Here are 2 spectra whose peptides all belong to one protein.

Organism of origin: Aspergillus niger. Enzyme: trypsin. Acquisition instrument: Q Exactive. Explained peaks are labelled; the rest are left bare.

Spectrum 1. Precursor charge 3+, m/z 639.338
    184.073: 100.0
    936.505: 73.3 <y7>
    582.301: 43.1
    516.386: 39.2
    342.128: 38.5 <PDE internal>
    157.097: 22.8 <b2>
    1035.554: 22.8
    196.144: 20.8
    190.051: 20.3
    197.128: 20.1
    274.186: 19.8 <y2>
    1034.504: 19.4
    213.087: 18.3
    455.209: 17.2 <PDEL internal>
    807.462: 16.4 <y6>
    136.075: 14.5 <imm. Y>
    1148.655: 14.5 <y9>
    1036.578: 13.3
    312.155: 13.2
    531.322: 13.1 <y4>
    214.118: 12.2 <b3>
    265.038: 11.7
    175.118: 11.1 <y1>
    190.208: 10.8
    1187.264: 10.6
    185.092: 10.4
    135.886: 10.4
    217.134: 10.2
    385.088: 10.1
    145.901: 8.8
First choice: GVGVNPDELVEYIKEVR 0.99

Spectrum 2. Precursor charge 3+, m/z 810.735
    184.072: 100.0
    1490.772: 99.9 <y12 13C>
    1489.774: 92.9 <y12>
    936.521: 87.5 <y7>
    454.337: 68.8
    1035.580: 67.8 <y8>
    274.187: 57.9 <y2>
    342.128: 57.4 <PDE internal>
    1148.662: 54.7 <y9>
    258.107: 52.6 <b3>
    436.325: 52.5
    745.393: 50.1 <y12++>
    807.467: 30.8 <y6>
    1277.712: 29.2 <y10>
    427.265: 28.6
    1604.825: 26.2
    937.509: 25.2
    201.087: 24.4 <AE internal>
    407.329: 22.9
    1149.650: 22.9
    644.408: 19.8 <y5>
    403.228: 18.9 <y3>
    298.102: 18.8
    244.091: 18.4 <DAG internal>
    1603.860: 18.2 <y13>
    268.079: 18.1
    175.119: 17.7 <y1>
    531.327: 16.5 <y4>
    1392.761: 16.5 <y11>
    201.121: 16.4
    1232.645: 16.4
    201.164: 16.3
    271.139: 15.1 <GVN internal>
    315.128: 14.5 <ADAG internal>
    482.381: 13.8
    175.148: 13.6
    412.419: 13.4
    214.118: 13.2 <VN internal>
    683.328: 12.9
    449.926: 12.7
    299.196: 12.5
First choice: GAEADAGVGVNPDELVEYIKEVR 0.99

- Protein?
  Probable glucan endo-1,3-beta-glucosidase eglC (eglC, A2QH21).

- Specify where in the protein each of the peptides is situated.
  GAEADAGVGVNPDELVEYIKEVR (137-159), GVGVNPDELVEYIKEVR (143-159).

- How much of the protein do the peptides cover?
  Covered residues: 23/460 (5%).